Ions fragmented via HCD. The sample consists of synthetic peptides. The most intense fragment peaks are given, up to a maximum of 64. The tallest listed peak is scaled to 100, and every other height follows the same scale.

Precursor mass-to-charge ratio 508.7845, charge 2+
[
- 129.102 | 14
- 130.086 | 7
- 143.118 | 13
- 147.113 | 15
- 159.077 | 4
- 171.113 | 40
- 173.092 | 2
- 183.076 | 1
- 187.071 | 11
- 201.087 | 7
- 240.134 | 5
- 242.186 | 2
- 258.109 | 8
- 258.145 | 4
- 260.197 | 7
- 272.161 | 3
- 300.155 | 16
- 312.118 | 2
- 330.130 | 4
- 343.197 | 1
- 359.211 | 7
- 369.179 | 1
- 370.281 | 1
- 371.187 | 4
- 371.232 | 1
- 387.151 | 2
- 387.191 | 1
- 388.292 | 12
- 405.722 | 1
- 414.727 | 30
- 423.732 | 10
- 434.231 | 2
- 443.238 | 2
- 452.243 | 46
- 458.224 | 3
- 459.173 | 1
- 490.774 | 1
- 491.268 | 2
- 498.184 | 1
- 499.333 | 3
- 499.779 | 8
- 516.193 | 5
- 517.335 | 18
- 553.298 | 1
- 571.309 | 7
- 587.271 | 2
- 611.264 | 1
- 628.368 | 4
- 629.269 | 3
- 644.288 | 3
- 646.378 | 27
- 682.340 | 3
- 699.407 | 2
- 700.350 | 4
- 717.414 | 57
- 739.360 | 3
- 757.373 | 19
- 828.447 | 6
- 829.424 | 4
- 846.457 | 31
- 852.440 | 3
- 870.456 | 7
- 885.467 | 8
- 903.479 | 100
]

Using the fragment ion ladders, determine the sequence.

Taking the precursor at m/z 508.7845 with its charge of 2+, we get a neutral mass of 1015.554 Da.

y ions in order from the C-terminus, measured from water plus a proton (19.018):
y1 147.113: +128.095 = K
y2 260.197: +113.084 = L/I
y3 388.292: +128.095 = K
y4 517.335: +129.043 = E
y5 646.378: +129.043 = E
y6 717.414: +71.036 = A
y7 846.457: +129.043 = E
y8 903.479: +57.022 = G
From the final y ion to the full peptide (MH+): 113.08 = L/I

The b series goes from the N-terminus, and its starting value is a proton (1.007):
b2 171.113: +170.106 = a gap that fits A + V, or G + L/I (order open)
b3 300.155: +129.042 = E
b? 757.373: +457.218 = a stretch that the mass alone does not identify
b? 870.456: +113.083 = L/I
MH+ less water exceeds the last b ion by 128.10, corresponding to K

Peptide match LGEAEEKIK; calc. mass 1015.555 Da. Telling L from I takes more than these masses.

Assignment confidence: very high, 99%
Fragment assignments: 129.102 = y1-H2O, 130.086 = y1-NH3, 143.118 = a2, 147.113 = y1, 159.077 = internal GE-CO, 171.113 = b2, 173.092 = internal EA-CO, 183.076 = internal EA-H2O, 187.071 = internal GE, 201.087 = internal EA, 240.134 = internal EK-H2O, 242.186 = y2-H2O, 258.109 = internal GEA, 258.145 = internal EK, 260.197 = y2, 272.161 = a3, 300.155 = b3, 312.118 = internal EAE-H2O, 330.130 = internal EAE, 359.211 = y6++, 369.179 = internal EEK-H2O, 370.281 = y3-H2O, 371.232 = internal EKI, 387.151 = internal GEAE, 387.191 = internal EEK, 388.292 = y3, 414.727 = y7-H2O++, 423.732 = y7++, 443.238 = y8-H2O++, 452.243 = y8++, 458.224 = internal AEEK, 459.173 = internal EAEE, 499.779 = precursor-H2O++, 517.335 = y4, 611.264 = b6-H2O, 628.368 = y5-H2O, 646.378 = y5, 699.407 = y6-H2O, 717.414 = y6, 739.360 = b7-H2O, 757.373 = b7, 828.447 = y7-H2O, 829.424 = y7-NH3, 846.457 = y7, 852.440 = b8-H2O, 870.456 = b8, 885.467 = y8-H2O, 903.479 = y8